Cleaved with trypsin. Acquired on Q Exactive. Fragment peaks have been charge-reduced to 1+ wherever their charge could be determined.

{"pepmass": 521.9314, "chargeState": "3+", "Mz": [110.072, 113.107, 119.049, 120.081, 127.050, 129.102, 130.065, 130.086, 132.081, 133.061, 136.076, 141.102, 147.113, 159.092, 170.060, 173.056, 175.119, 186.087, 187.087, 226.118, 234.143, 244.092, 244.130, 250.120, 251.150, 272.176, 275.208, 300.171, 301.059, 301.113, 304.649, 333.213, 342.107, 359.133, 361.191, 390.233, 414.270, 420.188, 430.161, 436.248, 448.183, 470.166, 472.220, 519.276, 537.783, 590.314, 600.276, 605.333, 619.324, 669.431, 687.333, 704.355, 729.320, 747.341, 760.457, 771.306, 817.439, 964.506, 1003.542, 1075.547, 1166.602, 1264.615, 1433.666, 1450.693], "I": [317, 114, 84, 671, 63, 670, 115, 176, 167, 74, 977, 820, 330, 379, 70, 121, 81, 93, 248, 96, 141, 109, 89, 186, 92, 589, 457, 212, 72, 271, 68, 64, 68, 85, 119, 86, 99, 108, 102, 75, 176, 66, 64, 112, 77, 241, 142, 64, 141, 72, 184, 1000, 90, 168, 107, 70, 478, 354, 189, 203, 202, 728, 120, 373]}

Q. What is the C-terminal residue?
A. Lysine, K.

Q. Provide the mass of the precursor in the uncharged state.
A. Multiplying (m/z − 1.00728) by 3 gives a neutral mass of 1562.772 Da.

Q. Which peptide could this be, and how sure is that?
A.
* LWGDQFINAEDKK (0.99)

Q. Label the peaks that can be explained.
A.
ion	m/z
F immonium	120.081
y1-H2O	129.102
y1-NH3	130.086
y1	147.113
W immonium	159.092
GD internal	173.056
NA internal	186.087
DQ internal	244.092
DK internal	244.130
a2	272.176
y2	275.208
b2	300.171
GDQ internal	301.113
WGD internal	359.133
y3	390.233
GDQF internal	448.183
b4	472.220
y4	519.276
y9-H2O++	537.783
y5	590.314
b5	600.276
y6-NH3	687.333
y6	704.355
b6	747.341
y7	817.439
y8	964.506
y9-NH3	1075.547
y11	1264.615
y12-NH3	1433.666
y12	1450.693

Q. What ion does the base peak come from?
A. You are looking at y6 at m/z 704.355, which corresponds to the last 6 residues (NAEDKK), charge 1+.

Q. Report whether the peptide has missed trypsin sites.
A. 1 left uncut: after K12.

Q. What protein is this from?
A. Tr-type G domain-containing protein (NEMVEDRAFT_v1g162182, A7RSB9), residues 236 to 248.